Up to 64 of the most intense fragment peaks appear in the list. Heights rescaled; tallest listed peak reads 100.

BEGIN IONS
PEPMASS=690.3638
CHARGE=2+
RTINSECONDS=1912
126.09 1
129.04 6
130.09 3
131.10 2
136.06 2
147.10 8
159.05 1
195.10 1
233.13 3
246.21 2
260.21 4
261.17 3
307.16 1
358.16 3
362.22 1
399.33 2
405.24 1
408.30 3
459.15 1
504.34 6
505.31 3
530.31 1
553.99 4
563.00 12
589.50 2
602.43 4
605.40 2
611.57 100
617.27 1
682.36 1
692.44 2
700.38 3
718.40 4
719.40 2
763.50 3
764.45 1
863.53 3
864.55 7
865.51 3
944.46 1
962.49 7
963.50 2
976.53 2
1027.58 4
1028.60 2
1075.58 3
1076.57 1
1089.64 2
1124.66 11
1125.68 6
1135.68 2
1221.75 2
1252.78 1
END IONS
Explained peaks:
ion	m/z
y1	147.10
y2	260.21
y4	504.34
y5	605.40
y6	692.44
y7	763.50
y8	864.55
y9	1027.58
y10	1124.66
y10++	563.00
y11++	611.57
y1-H2O	129.04
y10-H2O++	553.99
y11-H2O++	602.43
imm Y	136.06
y4 13C	505.31
y7 13C	764.45
y8 13C	865.51
y9 13C	1028.60
y10 13C	1125.68
Suggested sequence: SAPPYTASTPFIK
Est. probability: 99%
Other possibilities: n/a
Modified residues: none | Molecular formula: C65H98N14O19 | Calculated monoisotopic mass: 1378.7133 Da | Mass error: -0.2 ppm | Share of listed intensity explained: 73% | Bonds covered: 10 of 12 | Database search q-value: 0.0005 | Observed mass: 1378.713 Da | Cleavage: one end was not made by the enzyme | Stretches of unproven order: S1-A2, P10-F11

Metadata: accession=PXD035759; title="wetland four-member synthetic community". Sample details: organism: Ruminiclostridium cellulolyticum + Desulfovibrio vulgaris + Methanospirillum hungatei + Methanosaeta concilii; strain: H10 + Hildenborough + JF-1 + GP6; material: cells (quad-culture cell pellet); medium: modified VM medium with 10 g/L cellulose. enzyme=trypsin. Run on LTQ Orbitrap Elite, fragmented with HCD. MS2 resolution: low (0.5 m/z tolerance).